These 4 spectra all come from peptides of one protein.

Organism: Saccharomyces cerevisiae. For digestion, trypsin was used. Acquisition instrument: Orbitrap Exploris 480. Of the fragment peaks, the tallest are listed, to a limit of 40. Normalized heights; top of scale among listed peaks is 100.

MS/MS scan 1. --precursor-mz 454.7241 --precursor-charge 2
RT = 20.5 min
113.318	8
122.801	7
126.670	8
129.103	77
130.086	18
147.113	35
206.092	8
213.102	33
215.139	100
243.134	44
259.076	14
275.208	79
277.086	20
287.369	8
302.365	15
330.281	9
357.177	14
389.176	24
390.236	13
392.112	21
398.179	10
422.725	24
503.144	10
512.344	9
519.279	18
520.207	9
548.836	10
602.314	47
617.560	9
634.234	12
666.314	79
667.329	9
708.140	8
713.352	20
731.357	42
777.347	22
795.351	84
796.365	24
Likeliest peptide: IEM[+15.9949]EDKK (high)
Matched peaks:
  129.103 y1-H2O
  130.086 y1-NH3
  147.113 y1
  215.139 a2
  243.134 b2
  259.076 int(EM[+15.9949]-H2O)
  275.208 y2
  277.086 int(EM[+15.9949])
  389.176 y6-H2O^2
  390.236 y3
  392.112 int(M[+15.9949]ED)
  398.179 y6^2
  422.725 precursor-CH4SO^2
  519.279 y4
  520.207 int(M[+15.9949]EDK)
  602.314 y5-CH4SO
  634.234 b5
  666.314 y5
  731.357 y6-CH4SO
  777.347 y6-H2O
  795.351 y6

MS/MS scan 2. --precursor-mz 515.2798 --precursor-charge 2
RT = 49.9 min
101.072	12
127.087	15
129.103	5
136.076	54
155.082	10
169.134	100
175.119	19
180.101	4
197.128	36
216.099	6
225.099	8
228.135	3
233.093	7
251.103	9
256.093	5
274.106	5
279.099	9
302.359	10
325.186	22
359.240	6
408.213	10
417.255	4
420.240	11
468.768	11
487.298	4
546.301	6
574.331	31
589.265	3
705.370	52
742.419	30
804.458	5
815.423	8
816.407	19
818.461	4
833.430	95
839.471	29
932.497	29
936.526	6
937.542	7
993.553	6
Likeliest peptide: PVQMSQLAR (high)
Matched peaks:
  101.072 immonium Q
  169.134 a2
  175.119 y1
  197.128 b2
  216.099 int(SQ)
  228.135 int(VQ)
  325.186 b3
  359.240 y3
  408.213 y7-H2O^2
  487.298 y4
  574.331 y5
  705.370 y6
  815.423 y7-H2O
  816.407 y7-NH3
  833.430 y7
  932.497 y8

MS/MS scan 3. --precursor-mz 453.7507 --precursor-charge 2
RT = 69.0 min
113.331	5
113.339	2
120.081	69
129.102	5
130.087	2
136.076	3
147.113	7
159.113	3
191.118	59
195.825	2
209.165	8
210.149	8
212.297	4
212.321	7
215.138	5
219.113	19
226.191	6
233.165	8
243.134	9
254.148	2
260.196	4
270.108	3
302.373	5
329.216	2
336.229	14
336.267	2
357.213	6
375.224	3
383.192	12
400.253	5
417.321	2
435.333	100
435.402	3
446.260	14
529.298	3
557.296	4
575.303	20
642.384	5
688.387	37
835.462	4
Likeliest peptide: AFLEAS[+27.9949]IK (fairly high)
Matched peaks:
  120.081 immonium F
  129.102 y1-H2O
  130.087 y1-NH3
  147.113 y1
  191.118 a2
  215.138 int(LE-CO)
  219.113 b2
  243.134 int(LE)
  260.196 y2
  357.213 y3-H2O
  375.224 y3
  446.260 y4
  557.296 y5-H2O
  575.303 y5
  688.387 y6
  835.462 y7

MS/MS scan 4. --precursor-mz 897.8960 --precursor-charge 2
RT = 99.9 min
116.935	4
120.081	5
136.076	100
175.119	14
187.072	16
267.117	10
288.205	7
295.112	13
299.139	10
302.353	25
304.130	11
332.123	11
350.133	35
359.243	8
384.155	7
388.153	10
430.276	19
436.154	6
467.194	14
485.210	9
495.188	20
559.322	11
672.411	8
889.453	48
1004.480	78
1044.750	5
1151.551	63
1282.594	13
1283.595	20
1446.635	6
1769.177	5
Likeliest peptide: EGYYMFN[+0.9840]GC[+57.0215]IEAAIR (high)
Matched peaks:
  120.081 immonium F
  136.076 immonium Y
  175.119 y1
  187.072 b2
  267.117 int(YM-CO)
  288.205 y2
  295.112 int(YM)
  332.123 b3-H2O
  350.133 b3
  359.243 y3
  384.155 int(GYY)
  430.276 y4
  495.188 b4-H2O
  559.322 y5
  672.411 y6
  889.453 y8
  1004.480 y9
  1151.551 y10
  1282.594 y11
  1283.595 y11 M+1

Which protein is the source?
Mitochondrial 2-methylisocitrate lyase ICL2 (ICL2, Q12031).

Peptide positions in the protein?
PVQMSQLAR (116-124), AFLEASIK (179-186), IEMEDKK (312-318), EGYYMFNGCIEAAIR (402-416).

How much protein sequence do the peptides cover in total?
Together they cover 39 out of 575 residues (7%).